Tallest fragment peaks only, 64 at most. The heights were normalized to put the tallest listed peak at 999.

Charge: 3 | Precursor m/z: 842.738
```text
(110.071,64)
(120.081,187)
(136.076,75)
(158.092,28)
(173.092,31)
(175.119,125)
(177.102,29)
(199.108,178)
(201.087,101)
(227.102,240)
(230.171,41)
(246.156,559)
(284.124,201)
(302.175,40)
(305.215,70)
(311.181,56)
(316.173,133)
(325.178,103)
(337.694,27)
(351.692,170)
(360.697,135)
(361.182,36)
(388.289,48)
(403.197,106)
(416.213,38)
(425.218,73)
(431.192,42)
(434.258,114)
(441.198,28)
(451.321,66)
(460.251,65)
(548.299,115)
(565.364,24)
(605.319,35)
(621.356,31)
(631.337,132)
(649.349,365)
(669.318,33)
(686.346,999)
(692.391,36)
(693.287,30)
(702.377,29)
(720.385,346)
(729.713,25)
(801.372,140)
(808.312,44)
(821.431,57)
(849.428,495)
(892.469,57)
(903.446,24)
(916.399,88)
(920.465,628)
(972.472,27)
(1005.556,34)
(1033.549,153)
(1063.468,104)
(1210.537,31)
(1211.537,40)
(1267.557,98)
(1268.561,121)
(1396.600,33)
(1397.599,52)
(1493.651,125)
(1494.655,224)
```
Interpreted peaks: 175.119 y(1), 246.156 y(2), 361.182 y(3), 460.251 y(4), 686.346 y(6), 801.372 y(7), 916.399 y(8), 1063.468 y(9), 1210.537 y(10), 1267.557 y(11), 1396.600 y(12), 1493.651 y(13), 434.258 b(1), 548.299 b(2), 649.349 b(3), 720.385 b(4), 849.428 b(5), 920.465 b(6), 1033.549 b(7), 158.092 y(1)-NH3, 669.318 y(6)-NH3, 631.337 b(3)-H2O, 702.377 b(4)-H2O, 903.446 b(6)-NH3, 621.356 a(3), 692.391 a(4), 821.431 a(5), 892.469 a(6), 1005.556 a(7), 173.092 TA internal, 199.108 PE-CO internal, 201.087 AE internal, 227.102 PE internal, 284.124 PEG internal, 431.192 PEGF internal, 441.198 DPEV internal, 693.287 PEGFFD internal, 120.081 F immonium, 305.215 intact tag, 1211.537 y(10) iso1, 1268.561 y(11) iso1, 1397.599 y(12) iso1, 1494.655 y(13) iso1
Possible peptides:
1. (tmtpro)-ENTAEALPEGFFDDPEVDAR [0.99]
PTMs: a TMTpro tag on the N-terminus
Explained intensity: 83%
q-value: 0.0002
Species: Homo sapiens

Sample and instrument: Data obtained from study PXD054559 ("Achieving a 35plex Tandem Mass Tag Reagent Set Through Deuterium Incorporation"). The sample originates from Homo sapiens. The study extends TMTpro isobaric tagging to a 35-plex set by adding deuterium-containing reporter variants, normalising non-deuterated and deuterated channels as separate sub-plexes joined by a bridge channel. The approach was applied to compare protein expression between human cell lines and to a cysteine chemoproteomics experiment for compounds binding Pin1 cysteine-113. Sample conditions: material: cells. The protease used was trypsin. Fragmentation mode: HCD.